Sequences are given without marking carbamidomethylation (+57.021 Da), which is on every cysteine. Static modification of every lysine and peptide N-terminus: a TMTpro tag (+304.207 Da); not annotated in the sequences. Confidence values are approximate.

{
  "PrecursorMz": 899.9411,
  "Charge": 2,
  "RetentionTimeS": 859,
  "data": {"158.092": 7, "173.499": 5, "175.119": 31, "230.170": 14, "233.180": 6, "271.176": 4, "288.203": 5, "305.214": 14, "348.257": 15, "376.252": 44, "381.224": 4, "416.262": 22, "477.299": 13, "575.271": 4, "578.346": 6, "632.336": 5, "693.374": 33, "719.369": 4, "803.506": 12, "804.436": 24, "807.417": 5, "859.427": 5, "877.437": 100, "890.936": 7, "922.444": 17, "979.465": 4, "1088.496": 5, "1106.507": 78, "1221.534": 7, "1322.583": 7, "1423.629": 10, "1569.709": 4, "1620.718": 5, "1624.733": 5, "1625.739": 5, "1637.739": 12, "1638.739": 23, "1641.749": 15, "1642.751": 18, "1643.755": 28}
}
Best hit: ATTDGGDGTSSEQIR - 99%
Error: +0.6 ppm; Matched intensity: 71%; Cleavages seen: 12 of 14; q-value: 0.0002; Residues whose order the peaks leave open: S11-E12
Ion assignments: y1-NH3 158.092, y1 175.119, y2-NH3 271.176, y2 288.203, cleaved tag 305.214, a1 348.257, b1 376.252, y3 416.262, b2 477.299, b3 578.346, y5 632.336, b4 693.374, y6 719.369, b6 807.417, y8-H2O 859.427, y8 877.437, parent-H2O(2+) 890.936, b7 922.444, b8 979.465, y11-H2O 1088.496, y11 1106.507, y12 1221.534, y13 1322.583, y14 1423.629

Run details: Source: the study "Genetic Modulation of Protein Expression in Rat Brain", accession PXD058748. In terms of species, the sample is from Rattus norvegicus. Conditions of this sample: material: whole brain. The proteins had been digested by trypsin. The measurements used Orbitrap Fusion as the mass spectrometer and HCD for fragmentation.